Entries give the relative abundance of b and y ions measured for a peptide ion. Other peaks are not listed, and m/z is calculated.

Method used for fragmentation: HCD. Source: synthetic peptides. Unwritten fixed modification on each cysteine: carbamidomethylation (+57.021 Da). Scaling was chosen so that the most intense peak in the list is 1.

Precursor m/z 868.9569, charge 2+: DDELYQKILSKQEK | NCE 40
147.1128 [0.100] = y1
231.0612 [0.667] = b2
276.1554 [0.060] = y2
360.1038 [1.000] = b3
404.2140 [0.101] = y3
473.1878 [0.186] = b4
532.3090 [0.093] = y4
619.3409 [0.185] = y5
632.8666 [0.017] = y10++
636.2512 [0.047] = b5
732.4250 [0.121] = y6
764.3098 [0.013] = b6
845.5091 [0.094] = y7
973.6041 [0.075] = y8
1005.4888 [0.027] = b8
1101.6626 [0.026] = y9
1264.7260 [0.020] = y10

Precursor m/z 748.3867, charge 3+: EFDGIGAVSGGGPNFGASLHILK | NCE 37
147.1128 [0.361] = y1
260.1969 [0.508] = y2
277.1183 [0.120] = b2
373.2809 [0.257] = y3
392.1452 [0.067] = b3
449.1667 [0.170] = b4
510.3398 [0.531] = y4
562.2507 [0.031] = b5
598.8430 [0.171] = y11++
623.4239 [0.136] = y5
627.3537 [0.086] = y12++
655.8644 [0.039] = y13++
684.3751 [0.072] = y14++
690.3093 [0.063] = b7
710.4559 [0.321] = y6
727.8912 [0.126] = y15++
777.4254 [0.016] = y16++
781.4930 [0.197] = y7
789.3777 [0.025] = b8
838.5145 [1.000] = y8
841.4547 [0.039] = y18++
985.5829 [0.354] = y9
1099.6259 [0.136] = y10
1196.6786 [0.228] = y11
1253.7001 [0.107] = y12
1310.7216 [0.114] = y13
1367.7430 [0.177] = y14
1454.7750 [0.216] = y15
1553.8435 [0.014] = y16

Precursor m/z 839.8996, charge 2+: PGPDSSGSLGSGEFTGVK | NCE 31
147.1128 [0.435] = y1
155.0815 [0.381] = b2
246.1812 [0.158] = y2
252.1343 [0.066] = b3
303.2027 [0.396] = y3
367.1612 [0.942] = b4
404.2504 [0.374] = y4
454.1932 [0.177] = b5
541.2253 [0.061] = b6
551.3188 [0.275] = y5
598.2467 [0.057] = b7
685.2787 [0.125] = b8
737.3828 [0.202] = y7
762.8625 [0.631] = y16++
791.3732 [0.327] = y17++
798.3629 [0.169] = b9
824.4149 [0.274] = y8
855.3843 [0.075] = b10
881.4363 [1.000] = y9
942.4163 [0.054] = b11
994.5204 [0.385] = y10
999.4378 [0.041] = b12
1081.5524 [0.217] = y11
1128.4803 [0.246] = b13
1138.5739 [0.525] = y12
1225.6060 [0.449] = y13
1275.5488 [0.072] = b14
1312.6379 [0.479] = y14
1376.5964 [0.042] = b15
1427.6649 [0.158] = y15
1433.6179 [0.060] = b16
1524.7177 [0.078] = y16
1532.6864 [0.069] = b17
1581.7391 [0.107] = y17

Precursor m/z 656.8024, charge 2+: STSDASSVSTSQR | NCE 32
175.1190 [0.086] = y1
189.0870 [0.322] = b2
276.1190 [0.018] = b3
303.1775 [0.044] = y2
390.2096 [0.134] = y3
391.1460 [0.129] = b4
462.1831 [0.098] = b5
491.2572 [0.163] = y4
549.2151 [0.031] = b6
578.2892 [0.844] = y5
636.2471 [0.010] = b7
677.3577 [0.372] = y6
735.3156 [0.010] = b8
764.3897 [0.665] = y7
822.3476 [0.006] = b9
851.4218 [1.000] = y8
922.4589 [0.393] = y9
1037.4858 [0.271] = y10
1124.5178 [0.447] = y11

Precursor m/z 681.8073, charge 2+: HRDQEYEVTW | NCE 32
205.0972 [0.379] = y1
294.1673 [0.040] = b2
306.1448 [0.533] = y2
333.6513 [0.114] = b5++
405.2133 [0.009] = y3
409.1942 [0.054] = b3
415.1830 [0.230] = b6++
479.7043 [1.000] = b7++
529.2385 [0.259] = b8++
537.2528 [0.042] = b4
579.7623 [0.088] = b9++
666.2954 [0.233] = b5
829.3588 [0.175] = b6
958.4013 [0.889] = b7
1057.4697 [0.296] = b8
1158.5175 [0.059] = b9

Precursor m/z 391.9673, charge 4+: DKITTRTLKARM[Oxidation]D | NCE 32
134.0448 [0.178] = y1
244.1292 [0.215] = b2
254.6128 [0.025] = y4++
281.0802 [0.035] = y2
318.6603 [0.040] = y5++
353.2170 [0.019] = b9+++
357.2133 [0.115] = b3
358.2085 [0.107] = b6++
369.8695 [0.037] = y9+++
375.2024 [0.032] = y6++
376.8960 [0.026] = b10+++
403.5520 [0.391] = y10+++
408.7323 [0.074] = b7++
425.7262 [0.026] = y7++
428.9297 [0.030] = b11+++
437.1813 [0.094] = y3
441.2467 [0.641] = y11+++
458.2609 [0.025] = b4
477.9415 [0.090] = b12+++
483.9451 [0.084] = y12+++
503.7768 [0.016] = y8++
508.2184 [0.385] = y4
529.3218 [0.043] = b9++
554.3006 [0.327] = y9++
604.8244 [1.000] = y10++
636.3134 [0.079] = y5
661.3665 [0.059] = y11++
749.3975 [0.010] = y6
816.4574 [0.022] = b7

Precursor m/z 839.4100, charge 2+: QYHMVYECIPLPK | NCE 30
147.1128 [0.030] = y1
244.1656 [1.000] = y2
429.1881 [0.267] = b3
454.3024 [0.417] = y4
560.2286 [0.056] = b4
659.2970 [0.140] = b5
693.8491 [0.365] = y11++
727.4171 [0.099] = y6
775.3807 [0.050] = y12++
856.4597 [0.046] = y7
951.4029 [0.099] = b7
1019.5230 [0.334] = y8
1111.4336 [0.049] = b8
1118.5914 [0.250] = y9
1224.5176 [0.139] = b9
1249.6320 [0.244] = y10
1386.6908 [0.051] = y11
1434.6544 [0.091] = b11

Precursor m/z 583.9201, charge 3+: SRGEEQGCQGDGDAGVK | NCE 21
147.1128 [0.062] = y1
244.1404 [0.035] = b2
303.2027 [0.034] = y3
344.1565 [0.084] = b6++
372.6672 [0.146] = b7++
374.2398 [0.059] = y4
423.7012 [0.217] = y9++
430.2045 [0.070] = b4
452.6825 [0.415] = b8++
489.2667 [0.015] = y5
503.7166 [0.188] = y10++
516.7118 [0.398] = b9++
532.2273 [0.147] = y11++
545.2225 [0.155] = b10++
546.2882 [0.165] = y6
559.2471 [0.120] = b5
596.2566 [0.062] = y12++
602.7360 [0.147] = b11++
660.7779 [0.027] = y13++
661.3151 [0.188] = y7
687.3057 [0.285] = b6
688.7602 [0.040] = b13++
718.3366 [1.000] = y8
724.2787 [0.033] = b14++
744.3271 [0.242] = b7
752.7895 [0.018] = b15++
753.8099 [0.032] = y15++
802.3237 [0.065] = b16++
846.3952 [0.438] = y9
904.3577 [0.175] = b8
1006.4258 [0.062] = y10
1063.4473 [0.096] = y11

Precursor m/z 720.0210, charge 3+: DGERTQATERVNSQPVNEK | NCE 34
147.1128 [0.301] = y1
173.0557 [0.016] = b2
276.1554 [0.189] = y2
302.0983 [0.025] = b3
344.1565 [0.018] = b6++
379.6750 [0.014] = b7++
390.1983 [0.356] = y3
430.1989 [0.025] = b8++
458.1994 [0.033] = b4
489.2667 [0.030] = y4
559.2471 [0.024] = b5
572.7707 [0.085] = b10++
585.8149 [0.021] = y10++
586.3195 [0.222] = y5
622.3049 [0.063] = b11++
679.3264 [0.088] = b12++
687.3057 [0.042] = b6
700.8600 [0.025] = y12++
722.8424 [0.242] = b13++
736.3786 [0.027] = y13++
758.3428 [0.052] = b7
786.8717 [1.000] = b14++
800.4079 [0.019] = y14++
801.4101 [0.041] = y7
835.3981 [0.102] = b15++
850.9318 [0.029] = y15++
859.3904 [0.031] = b8
884.9323 [0.500] = b16++
915.4531 [0.020] = y8
928.9823 [0.027] = y16++
941.9537 [0.334] = b17++
988.4330 [0.041] = b9
993.5036 [0.078] = y17++
1006.4750 [0.169] = b18++
1014.5214 [0.017] = y9

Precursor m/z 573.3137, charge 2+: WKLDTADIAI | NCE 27
132.1019 [0.516] = y1
203.1390 [0.680] = y2
315.1815 [0.074] = b2
316.2231 [0.022] = y3
415.7058 [0.206] = b7++
428.2656 [0.016] = b3
472.2478 [0.234] = b8++
507.7664 [0.144] = b9++
543.2925 [0.036] = b4
644.3402 [0.040] = b5
715.3774 [0.070] = b6
830.4043 [1.000] = b7
943.4883 [0.866] = b8
959.5408 [0.026] = y9
1014.5255 [0.635] = b9

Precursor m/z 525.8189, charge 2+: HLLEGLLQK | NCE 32
147.1128 [0.235] = y1
251.1503 [1.000] = b2
275.1714 [0.212] = y2
332.1949 [0.014] = b6++
364.2343 [0.114] = b3
388.2554 [0.155] = y3
388.7369 [0.016] = b7++
493.2769 [0.087] = b4
501.3395 [0.018] = y4
550.2984 [0.168] = b5
558.3610 [0.173] = y5
663.3824 [0.593] = b6
687.4036 [0.196] = y6
776.4665 [0.356] = b7
800.4876 [0.987] = y7
904.5251 [0.111] = b8
913.5717 [0.419] = y8

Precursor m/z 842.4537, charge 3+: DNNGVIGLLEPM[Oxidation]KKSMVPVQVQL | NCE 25
132.1019 [0.107] = y1
230.0771 [0.333] = b2
260.1605 [0.444] = y2
344.1201 [0.100] = b3
359.2289 [0.102] = y3
401.1415 [0.340] = b4
487.2875 [0.046] = y4
500.2100 [0.343] = b5
613.2940 [0.133] = b6
670.3155 [0.048] = b7
683.4086 [0.174] = y6
750.9175 [0.078] = y13++
763.4058 [0.032] = b14++
783.3995 [0.061] = b8
806.9218 [0.064] = b15++
815.4388 [0.116] = y14++
871.9808 [0.079] = y15++
896.4836 [0.053] = b9
921.9763 [0.068] = b17++
928.5228 [0.065] = y16++
957.0336 [0.583] = y17++
1013.5756 [1.000] = y18++
1020.0369 [0.075] = b19++
1025.5262 [0.076] = b10
1063.1099 [0.084] = y19++
1084.0662 [0.207] = b20++
1091.6205 [0.220] = y20++
1133.6003 [0.323] = b21++
1148.6420 [0.182] = y21++
1197.6296 [0.125] = b22++